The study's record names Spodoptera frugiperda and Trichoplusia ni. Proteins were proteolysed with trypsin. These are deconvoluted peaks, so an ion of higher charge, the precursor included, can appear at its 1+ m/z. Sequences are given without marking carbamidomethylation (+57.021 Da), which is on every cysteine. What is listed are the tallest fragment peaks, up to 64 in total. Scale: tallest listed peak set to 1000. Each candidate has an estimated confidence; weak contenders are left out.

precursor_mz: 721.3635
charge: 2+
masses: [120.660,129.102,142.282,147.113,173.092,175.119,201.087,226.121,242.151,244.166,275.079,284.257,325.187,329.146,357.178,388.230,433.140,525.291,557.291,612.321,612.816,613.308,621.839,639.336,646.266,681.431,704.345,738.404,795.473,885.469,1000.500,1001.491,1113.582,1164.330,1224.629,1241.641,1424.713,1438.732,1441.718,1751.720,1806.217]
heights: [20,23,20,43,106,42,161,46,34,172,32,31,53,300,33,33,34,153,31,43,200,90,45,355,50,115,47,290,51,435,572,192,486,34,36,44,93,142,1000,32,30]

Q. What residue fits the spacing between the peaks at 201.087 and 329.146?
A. Delta = 128.059; match: glutamine (Q) (residue mass 128.059).

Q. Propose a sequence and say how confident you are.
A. AEQLDFVNHNVR
Assignment confidence: confident

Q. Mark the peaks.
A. 173.092 -> a2, 175.119 -> y1, 201.087 -> b2, 242.151 -> internal-QL, 329.146 -> b3, 357.178 -> internal-QLD, 388.230 -> y3, 525.291 -> y4, 557.291 -> y9(2+), 612.321 -> y10-18(2+), 612.816 -> y10-17(2+), 639.336 -> y5, 738.404 -> y6, 885.469 -> y7, 1000.500 -> y8, 1113.582 -> y9, 1224.629 -> y10-17, 1241.641 -> y10, 1441.718 -> precursor

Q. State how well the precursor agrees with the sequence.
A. Computed m/z 721.3628, giving +1.0 ppm error.